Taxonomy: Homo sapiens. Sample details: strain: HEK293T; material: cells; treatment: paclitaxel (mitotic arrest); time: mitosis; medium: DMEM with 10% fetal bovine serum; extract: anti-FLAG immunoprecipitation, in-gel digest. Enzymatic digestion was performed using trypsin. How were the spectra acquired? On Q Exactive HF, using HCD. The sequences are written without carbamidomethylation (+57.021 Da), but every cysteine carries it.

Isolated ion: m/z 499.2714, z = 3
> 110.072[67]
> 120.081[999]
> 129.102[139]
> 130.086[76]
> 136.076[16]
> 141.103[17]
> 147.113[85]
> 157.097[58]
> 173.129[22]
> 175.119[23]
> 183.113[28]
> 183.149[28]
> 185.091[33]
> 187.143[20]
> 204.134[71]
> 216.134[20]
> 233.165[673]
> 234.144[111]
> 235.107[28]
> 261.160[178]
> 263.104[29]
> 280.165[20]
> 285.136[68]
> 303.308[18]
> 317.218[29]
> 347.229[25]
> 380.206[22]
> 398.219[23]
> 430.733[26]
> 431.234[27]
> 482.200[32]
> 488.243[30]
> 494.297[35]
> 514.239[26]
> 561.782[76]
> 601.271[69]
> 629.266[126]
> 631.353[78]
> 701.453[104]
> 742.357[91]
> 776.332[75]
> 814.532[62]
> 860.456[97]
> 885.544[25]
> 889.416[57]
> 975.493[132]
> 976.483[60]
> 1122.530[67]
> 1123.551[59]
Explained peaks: 110.072 imm H; 120.081 imm F; 129.102 y1-H2O; 130.086 y1-NH3; 147.113 y1; 216.134 y2-H2O; 233.165 a2; 234.144 y2; 235.107 int(FD-CO); 261.160 b2; 263.104 int(FD); 285.136 int(HF); 347.229 y3; 380.206 y6^2+; 398.219 int(HFI); 430.733 y7^2+; 431.234 y7^2+ 13C; 482.200 int(DTQH); 488.243 y8^2+; 494.297 y4; 514.239 int(TQHF); 561.782 y9^2+; 631.353 y5; 860.456 y7; 975.493 y8
Candidate peptides:
- IFLFDTQHFISK | 0.99
PTMs: none
Molecular formula: C73H106N16O18
Calculated mass: 1494.7871 Da
Share of listed intensity explained: 72%
Bonds covered: 10 of 11
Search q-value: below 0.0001
Species: Homo sapiens
Order not shown by the fragments: I1-F2